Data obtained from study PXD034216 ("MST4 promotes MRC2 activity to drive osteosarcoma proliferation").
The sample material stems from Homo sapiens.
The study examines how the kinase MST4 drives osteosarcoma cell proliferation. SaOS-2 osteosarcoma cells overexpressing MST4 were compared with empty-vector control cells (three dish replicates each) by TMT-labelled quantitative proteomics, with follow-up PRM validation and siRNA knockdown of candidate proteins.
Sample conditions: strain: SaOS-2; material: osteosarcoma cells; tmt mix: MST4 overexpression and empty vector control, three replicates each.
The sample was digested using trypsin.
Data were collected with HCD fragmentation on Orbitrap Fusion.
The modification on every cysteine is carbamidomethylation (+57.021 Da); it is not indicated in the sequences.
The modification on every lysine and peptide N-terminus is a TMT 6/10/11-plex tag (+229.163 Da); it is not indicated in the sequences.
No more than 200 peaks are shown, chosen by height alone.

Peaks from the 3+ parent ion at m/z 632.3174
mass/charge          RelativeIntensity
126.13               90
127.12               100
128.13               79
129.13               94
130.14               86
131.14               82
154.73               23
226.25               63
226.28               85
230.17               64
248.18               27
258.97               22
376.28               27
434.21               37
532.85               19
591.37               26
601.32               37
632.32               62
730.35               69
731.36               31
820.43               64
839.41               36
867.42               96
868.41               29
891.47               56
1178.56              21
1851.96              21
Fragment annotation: 126.13 reporter ion; 127.12 reporter ion; 128.13 reporter ion; 129.13 reporter ion; 130.14 reporter ion; 131.14 reporter ion; 230.17 intact tag; 376.28 y1; 434.21 b5++; 591.37 y3; 601.32 b3; 632.32 precursor+++; 730.35 b4; 731.36 b4 isotope; 820.43 y6; 867.42 b5; 891.47 y7
Match: NEQEHHAGGDSQK (prob. 0.99)
Modifications: only the fixed ones
Calculated monoisotopic mass: 1893.9335 Da
Precursor error: -1.6 ppm
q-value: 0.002
Protein match: N-acetylgalactosaminyltransferase 7 (GALNT7, Q86SF2)
Order not fixed by the main ion series: N1-Q3, G8-D10, S11-Q12